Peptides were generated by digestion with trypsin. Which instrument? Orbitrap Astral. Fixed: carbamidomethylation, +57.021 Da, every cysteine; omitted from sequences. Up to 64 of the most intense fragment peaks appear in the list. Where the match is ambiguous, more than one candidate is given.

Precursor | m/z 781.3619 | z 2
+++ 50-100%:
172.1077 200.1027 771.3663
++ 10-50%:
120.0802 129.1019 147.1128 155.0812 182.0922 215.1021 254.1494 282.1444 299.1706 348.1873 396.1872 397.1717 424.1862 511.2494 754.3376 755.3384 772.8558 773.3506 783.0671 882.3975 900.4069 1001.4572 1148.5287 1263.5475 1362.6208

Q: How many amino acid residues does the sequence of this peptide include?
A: Residue count: 13.

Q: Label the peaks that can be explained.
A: 147.11 y1; 348.19 y3; 511.25 y4; 771.37 y6; 900.41 y7; 1001.46 y8; 1148.53 y9; 1263.55 y10; 1362.62 y11; 200.10 b2; 299.17 b3; 129.10 y1-H2O; 754.34 y6-NH3; 882.40 y7-H2O; 182.09 b2-H2O; 282.14 b3-NH3; 396.19 b4-H2O; 397.17 b4-NH3; 773.35 b7-H2O; 172.11 a2; 215.10 VD internal; 424.19 PYY internal; 120.08 imm. F

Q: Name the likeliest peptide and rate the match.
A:
- QAVDFTEPYYSNK (confidence 0.99)

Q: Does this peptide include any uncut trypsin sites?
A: None.